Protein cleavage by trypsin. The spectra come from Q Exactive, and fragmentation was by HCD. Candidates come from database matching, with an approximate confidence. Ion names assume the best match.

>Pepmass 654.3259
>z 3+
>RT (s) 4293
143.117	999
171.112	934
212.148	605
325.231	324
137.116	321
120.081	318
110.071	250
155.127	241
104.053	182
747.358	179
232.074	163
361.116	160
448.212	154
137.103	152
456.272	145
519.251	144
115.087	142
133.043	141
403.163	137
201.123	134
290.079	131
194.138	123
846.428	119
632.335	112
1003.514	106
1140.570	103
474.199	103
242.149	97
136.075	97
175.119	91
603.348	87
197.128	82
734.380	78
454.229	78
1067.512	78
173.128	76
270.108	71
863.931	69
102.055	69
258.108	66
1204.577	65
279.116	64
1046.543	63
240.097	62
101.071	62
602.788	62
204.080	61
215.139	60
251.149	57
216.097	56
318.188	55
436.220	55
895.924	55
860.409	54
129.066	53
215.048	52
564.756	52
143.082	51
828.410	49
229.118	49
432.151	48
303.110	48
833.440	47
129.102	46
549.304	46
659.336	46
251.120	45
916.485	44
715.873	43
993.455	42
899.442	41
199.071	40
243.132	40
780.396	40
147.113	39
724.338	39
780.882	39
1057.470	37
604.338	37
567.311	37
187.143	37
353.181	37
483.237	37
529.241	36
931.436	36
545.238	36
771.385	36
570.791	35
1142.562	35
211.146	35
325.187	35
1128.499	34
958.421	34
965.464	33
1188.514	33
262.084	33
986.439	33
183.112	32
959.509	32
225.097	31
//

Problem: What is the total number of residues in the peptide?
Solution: Residues: 17.

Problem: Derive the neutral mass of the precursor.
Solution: Applying (m/z − 1.00728) × 3 yields 1959.956 Da.

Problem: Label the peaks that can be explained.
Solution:
- 155.127: y_1
- 212.148: y_2
- 325.231: y_3
- 456.272: y_4
- 734.380: y_6
- 833.440: y_7
- 1067.512: y_9
- 1204.577: y_10
- 602.788: y_10++
- 659.336: y_11++
- 715.873: y_12++
- 780.396: y_13++
- 860.409: y_14++
- 895.924: y_15++
- 931.436: y_16++
- 171.112: b_2
- 242.149: b_3
- 564.756: b_10++
- 137.116: y_1-H2O
- 194.138: y_2-H2O
- 916.485: y_8-CH4SO
- 1003.514: y_9-CH4SO
- 1140.570: y_10-CH4SO
- 570.791: y_10-CH4SO++
- 771.385: y_13-H2O++
- 828.410: y_14-CH4SO++
- 863.931: y_15-CH4SO++
- 899.442: y_16-CH4SO++
- 143.117: a_2
- 115.087: internal-AA-CO
- 143.082: internal-AA
- 204.080: internal-AC(+57.02)-CO
- 215.139: internal-EL-CO
- 225.097: internal-HS
- 232.074: internal-AC(+57.02)
- 243.132: internal-EL
- 251.120: internal-MF-CO
- 251.149: internal-LH
- 262.084: internal-C(+57.02)E-CO
- 279.116: internal-MF
- 290.079: internal-C(+57.02)E
- 303.110: internal-AAC(+57.02)
- 361.116: internal-AC(+57.02)E
- 403.163: internal-C(+57.02)EL
- 432.151: internal-AAC(+57.02)E
- 474.199: internal-AC(+57.02)EL
- 102.055: E immonium
- 104.053: M immonium
- 110.071: H immonium
- 120.081: F immonium
- 133.043: C(cam) immonium

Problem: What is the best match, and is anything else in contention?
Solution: VAAC(+57.02)ELLHSM(+15.99)VMFMLGK(+8.01)
Reliability: 99%
Lower-ranked matches: none found

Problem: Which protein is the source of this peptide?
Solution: DNA-dependent protein kinase catalytic subunit (PRKDC, P78527), residues 928 to 944.